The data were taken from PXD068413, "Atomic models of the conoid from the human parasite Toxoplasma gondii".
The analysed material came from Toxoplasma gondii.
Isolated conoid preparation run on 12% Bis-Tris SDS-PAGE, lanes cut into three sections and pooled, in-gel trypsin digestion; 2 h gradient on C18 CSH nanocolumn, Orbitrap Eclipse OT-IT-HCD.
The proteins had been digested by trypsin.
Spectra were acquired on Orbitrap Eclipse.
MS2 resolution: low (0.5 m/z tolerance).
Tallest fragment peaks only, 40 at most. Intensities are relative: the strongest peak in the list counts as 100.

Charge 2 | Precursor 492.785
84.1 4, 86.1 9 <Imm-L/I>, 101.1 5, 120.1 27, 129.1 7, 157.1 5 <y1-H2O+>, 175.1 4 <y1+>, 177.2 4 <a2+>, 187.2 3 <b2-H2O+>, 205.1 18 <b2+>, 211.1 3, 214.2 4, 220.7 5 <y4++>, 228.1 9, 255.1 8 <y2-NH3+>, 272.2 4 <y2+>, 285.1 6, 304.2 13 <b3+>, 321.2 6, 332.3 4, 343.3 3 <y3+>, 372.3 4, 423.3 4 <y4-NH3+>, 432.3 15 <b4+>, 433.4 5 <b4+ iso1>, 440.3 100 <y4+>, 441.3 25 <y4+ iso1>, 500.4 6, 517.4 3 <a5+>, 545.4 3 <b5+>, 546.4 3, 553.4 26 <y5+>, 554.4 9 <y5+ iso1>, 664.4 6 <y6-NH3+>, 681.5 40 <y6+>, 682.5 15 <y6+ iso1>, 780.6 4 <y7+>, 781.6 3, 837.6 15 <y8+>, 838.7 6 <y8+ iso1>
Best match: FGVQIPAPR
Confidence in the match: 0.99
Modified residues: none
Formula: C46H73N13O11
Theoretical neutral mass: 983.5553 Da
Bonds covered: 8 of 8
Organism: Toxoplasma gondii
Precursor neutral mass: 983.555 Da